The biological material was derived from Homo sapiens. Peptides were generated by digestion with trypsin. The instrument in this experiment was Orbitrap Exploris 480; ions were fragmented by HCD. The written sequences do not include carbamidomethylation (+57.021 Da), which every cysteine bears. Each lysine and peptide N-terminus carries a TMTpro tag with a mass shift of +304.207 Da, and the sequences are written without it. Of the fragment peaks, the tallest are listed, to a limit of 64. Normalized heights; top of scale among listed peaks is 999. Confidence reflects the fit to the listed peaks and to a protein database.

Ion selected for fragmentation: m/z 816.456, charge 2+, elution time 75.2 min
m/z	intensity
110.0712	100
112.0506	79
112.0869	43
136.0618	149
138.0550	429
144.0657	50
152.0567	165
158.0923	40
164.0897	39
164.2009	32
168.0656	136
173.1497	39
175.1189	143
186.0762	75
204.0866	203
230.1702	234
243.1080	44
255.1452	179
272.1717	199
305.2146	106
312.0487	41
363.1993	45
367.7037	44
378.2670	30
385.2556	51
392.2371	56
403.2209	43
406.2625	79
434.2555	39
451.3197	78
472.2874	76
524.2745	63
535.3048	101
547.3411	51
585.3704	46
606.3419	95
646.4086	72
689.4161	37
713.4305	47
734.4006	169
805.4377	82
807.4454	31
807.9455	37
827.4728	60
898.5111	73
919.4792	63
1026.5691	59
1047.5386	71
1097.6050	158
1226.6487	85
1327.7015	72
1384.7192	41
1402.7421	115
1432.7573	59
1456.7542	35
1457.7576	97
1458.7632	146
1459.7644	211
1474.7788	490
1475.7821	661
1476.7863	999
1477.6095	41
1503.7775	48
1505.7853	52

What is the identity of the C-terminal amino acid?
Arginine, R.

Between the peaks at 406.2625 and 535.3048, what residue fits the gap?
For a gap of 129.0423, the match is glutamate (E), with residue mass 129.0426.

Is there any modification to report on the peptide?
No, nothing to report.

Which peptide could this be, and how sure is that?
TEAQANQISLPR (high)

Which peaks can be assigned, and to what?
[(112.0869, "imm. R-NH3"), (158.0923, "y(1)-NH3"), (175.1189, "y(1)"), (255.1452, "y(2)-NH3"), (272.1717, "y(2)"), (305.2146, "whole tag"), (378.2670, "a(1)"), (385.2556, "y(3)"), (406.2625, "b(1)"), (472.2874, "y(4)"), (535.3048, "b(2)"), (585.3704, "y(5)"), (606.3419, "b(3)"), (713.4305, "y(6)"), (734.4006, "b(4)"), (805.4377, "b(5)"), (807.4454, "precursor-H2O^2+"), (807.9455, "precursor-NH3^2+"), (827.4728, "y(7)"), (898.5111, "y(8)"), (919.4792, "b(6)"), (1026.5691, "y(9)"), (1047.5386, "b(7)"), (1097.6050, "y(10)"), (1226.6487, "y(11)")]